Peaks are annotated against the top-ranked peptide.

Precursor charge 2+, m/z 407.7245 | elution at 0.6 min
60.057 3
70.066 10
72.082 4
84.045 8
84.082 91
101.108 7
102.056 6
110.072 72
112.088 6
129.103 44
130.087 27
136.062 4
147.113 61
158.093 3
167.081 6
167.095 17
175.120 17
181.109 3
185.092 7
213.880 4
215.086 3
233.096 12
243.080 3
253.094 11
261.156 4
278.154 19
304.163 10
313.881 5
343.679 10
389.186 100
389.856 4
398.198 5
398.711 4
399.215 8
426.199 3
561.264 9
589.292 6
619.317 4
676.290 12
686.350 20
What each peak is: 84.08 imm K-NH3, 147.11 y1, 129.10 y1-H2O, 130.09 y1-NH3, 686.35 y7, 343.68 y7 2+, 70.07 imm P, 399.22 parent-NH3 2+, 84.05 imm E-H2O, 101.11 a1, 589.29 y6, 102.06 imm E, 261.16 y3, 426.20 PAQE internal
Top hit: KPAQEGGK
Probability: 98%
Mods: none | Elemental formula: C34H59N11O12 | Monoisotopic mass: 813.4345 Da | Precursor mass error: -0.0 ppm | Bonds covered: 4 of 7 | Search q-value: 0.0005 | Order not shown by the fragments: A3-E5

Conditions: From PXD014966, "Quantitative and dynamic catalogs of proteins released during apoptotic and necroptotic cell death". The sample originates from Homo sapiens. Sample conditions: time: 7 h; method: label-free. Proteins were cut into peptides with trypsin. Peptide fragmentation: HCD.